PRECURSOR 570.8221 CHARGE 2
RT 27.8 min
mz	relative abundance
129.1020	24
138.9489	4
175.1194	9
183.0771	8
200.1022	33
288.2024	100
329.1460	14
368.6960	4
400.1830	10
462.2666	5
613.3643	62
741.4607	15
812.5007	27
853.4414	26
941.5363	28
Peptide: AQEAKPLDIR
Confidence in the match: very high
Other possibilities: none found
PTMs: none; Molecular formula: C49H85N15O16; Explained intensity: 91%; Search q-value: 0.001; Protein: Formate--tetrahydrofolate ligase (fhs, A0A4P9C900); Organism: Eubacterium maltosivorans; Cleavage: one end was not made by the enzyme; Order taken from the database: A1-Q2, P6-D8
What each peak is:
- 175.12: y1
- 183.08: b2-NH3
- 200.10: b2
- 288.20: y2
- 329.15: b3
- 400.18: b4
- 462.27: y8-H2O 2+
- 613.36: y5
- 741.46: y6
- 812.50: y7
- 853.44: b8
- 941.54: y8

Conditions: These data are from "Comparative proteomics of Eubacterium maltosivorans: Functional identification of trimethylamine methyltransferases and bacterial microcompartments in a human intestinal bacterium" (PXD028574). The sample was sourced from Eubacterium maltosivorans. Experimental condition: material: cells; medium: basal medium with 2.5 g/L peptone and 2.5 g/L yeast extract; treatment: betaine; dose: 20 mM; time: late exponential phase. Digest: trypsin. Measured on Orbitrap Exploris 480 (HCD).